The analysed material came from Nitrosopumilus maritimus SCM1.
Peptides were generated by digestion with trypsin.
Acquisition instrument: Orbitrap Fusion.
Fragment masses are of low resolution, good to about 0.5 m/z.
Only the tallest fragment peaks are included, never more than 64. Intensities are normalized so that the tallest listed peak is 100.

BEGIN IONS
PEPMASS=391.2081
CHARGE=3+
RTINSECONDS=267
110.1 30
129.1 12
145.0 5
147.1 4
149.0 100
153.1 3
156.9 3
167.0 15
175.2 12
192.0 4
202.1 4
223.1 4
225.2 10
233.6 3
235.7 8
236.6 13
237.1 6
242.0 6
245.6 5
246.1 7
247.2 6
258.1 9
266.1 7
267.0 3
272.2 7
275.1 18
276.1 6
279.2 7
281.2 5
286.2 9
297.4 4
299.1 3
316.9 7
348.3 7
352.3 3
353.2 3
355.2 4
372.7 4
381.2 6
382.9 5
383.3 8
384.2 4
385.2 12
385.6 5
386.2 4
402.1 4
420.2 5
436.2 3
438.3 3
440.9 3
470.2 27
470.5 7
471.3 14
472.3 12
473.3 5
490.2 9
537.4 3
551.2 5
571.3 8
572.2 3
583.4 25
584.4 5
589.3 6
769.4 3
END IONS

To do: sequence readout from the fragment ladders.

In neutral form, the 3+ precursor at m/z 391.2081 has a mass of 1170.602 Da.

The y-ion series, read from the C-terminus, with a start of 19.018 (water plus a proton):
y1 175.2: +156.2 = R
y2 246.1: +70.9 = A
y3 383.3: +137.2 = H
y4 470.2: +86.9 = S
y5 583.4: +113.2 = L/I
y? 769.4: +186.0 = a gap that may be W, or A + D, or E + G, or S + V (this step gives no order)
Delta mass, final y ion to intact peptide (MH+): 402.2 = a gap, not read here

b ladder (N-terminus first), start = proton (1.007):
b2 275.1: +274.1 = a gap that may be C(+57.02) + N, or H + H (this step gives no order)
b4 490.2: +215.1 = a gap that may be K/Q + S, or N + T (this step gives no order)
b5 589.3: +99.1 = V

Joining the ladders at b 275.1 and y 769.4: 128.1 = K/Q
Joining the ladders at b 490.2 and y 769.4: 87.0 = S

Together the steps give (274.1 Da)(K/Q)SVLSHAR, with each open stretch written as its mass. Any L could be I.

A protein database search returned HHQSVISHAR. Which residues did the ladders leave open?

274.1 = HH (calculated 274.118)
Its calculated mass is 1170.601 Da, and the precursor gives 1170.602.

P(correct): 0.99
Assigned peaks:
immonium H	110.1
y1	175.2
y2	246.1
b2	275.1
b5-H2O++	286.2
y3	383.3
b3-H2O or y7++	385.2
y4	470.2
b4	490.2
y5	583.4
y5 isotope	584.4
b5	589.3
y7	769.4